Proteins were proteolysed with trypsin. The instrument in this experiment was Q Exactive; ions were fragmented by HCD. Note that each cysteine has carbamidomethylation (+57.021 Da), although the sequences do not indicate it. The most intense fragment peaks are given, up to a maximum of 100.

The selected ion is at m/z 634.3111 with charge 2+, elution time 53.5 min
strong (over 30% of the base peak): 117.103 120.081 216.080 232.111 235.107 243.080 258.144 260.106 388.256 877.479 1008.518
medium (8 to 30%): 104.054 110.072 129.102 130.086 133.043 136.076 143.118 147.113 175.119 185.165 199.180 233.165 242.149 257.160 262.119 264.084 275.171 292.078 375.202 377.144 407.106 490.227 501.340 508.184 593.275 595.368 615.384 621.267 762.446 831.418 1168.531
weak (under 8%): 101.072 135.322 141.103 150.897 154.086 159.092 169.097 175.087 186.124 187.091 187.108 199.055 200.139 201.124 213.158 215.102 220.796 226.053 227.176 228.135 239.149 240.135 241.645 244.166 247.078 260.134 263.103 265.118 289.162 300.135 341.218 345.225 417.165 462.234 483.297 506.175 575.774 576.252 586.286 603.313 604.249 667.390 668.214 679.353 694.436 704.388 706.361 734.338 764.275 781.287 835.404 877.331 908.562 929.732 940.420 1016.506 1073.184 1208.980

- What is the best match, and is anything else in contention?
  * VCMDFNIIQK 0.99

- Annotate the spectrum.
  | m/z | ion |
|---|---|
| 101.072 | imm(Q) |
| 104.054 | imm(M) |
| 120.081 | imm(F) |
| 129.102 | y1-H2O |
| 130.086 | y1-NH3 |
| 133.043 | imm(C(cam)) |
| 147.113 | y1 |
| 199.180 | II-CO internal |
| 200.139 | NI-CO internal |
| 227.176 | II internal |
| 228.135 | NI internal |
| 232.111 | a2 |
| 235.107 | DF-CO internal |
| 242.149 | IQ internal |
| 257.160 | y2-H2O |
| 258.144 | y2-NH3 |
| 260.106 | b2 |
| 262.119 | FN internal |
| 263.103 | DF internal |
| 264.084 | CM-CO internal |
| 275.171 | y2 |
| 292.078 | CM internal |
| 341.218 | NII internal |
| 375.202 | FNI internal |
| 377.144 | DFN internal |
| 388.256 | y3 |
| 407.106 | CMD internal |
| 490.227 | DFNI internal |
| 501.340 | y4 |
| 506.175 | b4 |
| 508.184 | MDFN internal |
| 575.774 | y9-H2O++ |
| 615.384 | y5 |
| 762.446 | y6 |
| 877.479 | y7 |
| 1008.518 | y8 |